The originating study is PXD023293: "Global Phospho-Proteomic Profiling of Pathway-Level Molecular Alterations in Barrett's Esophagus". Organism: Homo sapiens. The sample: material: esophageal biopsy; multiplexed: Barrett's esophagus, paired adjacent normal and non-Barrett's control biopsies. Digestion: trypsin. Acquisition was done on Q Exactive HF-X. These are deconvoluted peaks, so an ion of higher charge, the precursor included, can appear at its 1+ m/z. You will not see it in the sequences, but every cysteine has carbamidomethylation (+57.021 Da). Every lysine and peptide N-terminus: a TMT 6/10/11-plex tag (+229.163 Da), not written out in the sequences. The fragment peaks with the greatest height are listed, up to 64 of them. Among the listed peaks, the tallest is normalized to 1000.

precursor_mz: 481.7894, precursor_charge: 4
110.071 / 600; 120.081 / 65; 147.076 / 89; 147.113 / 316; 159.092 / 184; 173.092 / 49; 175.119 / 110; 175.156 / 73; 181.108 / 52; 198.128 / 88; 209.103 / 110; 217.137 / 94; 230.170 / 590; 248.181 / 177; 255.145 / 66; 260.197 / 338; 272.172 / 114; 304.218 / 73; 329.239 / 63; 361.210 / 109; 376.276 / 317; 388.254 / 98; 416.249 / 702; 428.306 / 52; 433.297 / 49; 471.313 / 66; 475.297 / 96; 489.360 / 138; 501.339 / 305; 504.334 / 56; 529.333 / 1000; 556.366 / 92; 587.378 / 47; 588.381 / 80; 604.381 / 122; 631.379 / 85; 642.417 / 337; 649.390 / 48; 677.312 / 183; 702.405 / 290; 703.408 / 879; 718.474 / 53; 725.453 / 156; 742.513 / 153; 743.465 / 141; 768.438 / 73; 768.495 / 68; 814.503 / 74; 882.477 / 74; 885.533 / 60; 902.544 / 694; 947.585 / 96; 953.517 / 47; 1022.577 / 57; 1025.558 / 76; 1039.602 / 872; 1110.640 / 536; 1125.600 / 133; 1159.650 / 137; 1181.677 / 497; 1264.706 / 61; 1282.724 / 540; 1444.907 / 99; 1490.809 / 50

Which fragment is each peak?
529.333  b(2)
1039.602  y(6)
416.249  b(1)
902.544  y(5)
110.071  imm. H
230.170  intact tag
1282.724  y(9)
1110.640  y(7)
1181.677  y(8)
642.417  b(3)
501.339  a(2)
159.092  imm. W
725.453  b(4)-H2O
742.513  y(4)
743.465  b(4)
272.172  y(2)
175.119  y(1)
209.103  int. AH
388.254  a(1)
631.379  int. CLK
814.503  b(5)
768.438  int. HCLK
255.145  y(2)-NH3
1264.706  y(9)-H2O
885.533  b(6)
1022.577  y(6)-NH3
181.108  int. AH-CO
173.092  int. TA

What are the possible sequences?
  WLLTAAHCLKPR (confident, 99%)

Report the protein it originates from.
Kallikrein-11 (KLK11, Q9UBX7), residues 88 to 99.

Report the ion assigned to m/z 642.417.
The ion at m/z 642.417 is b(3), corresponding to the first 3 residues (WLL), charge 1+.

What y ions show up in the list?
y1, y2, y4, y5, y6, y7, y8 and y9.

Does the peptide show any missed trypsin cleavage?
Count: 0.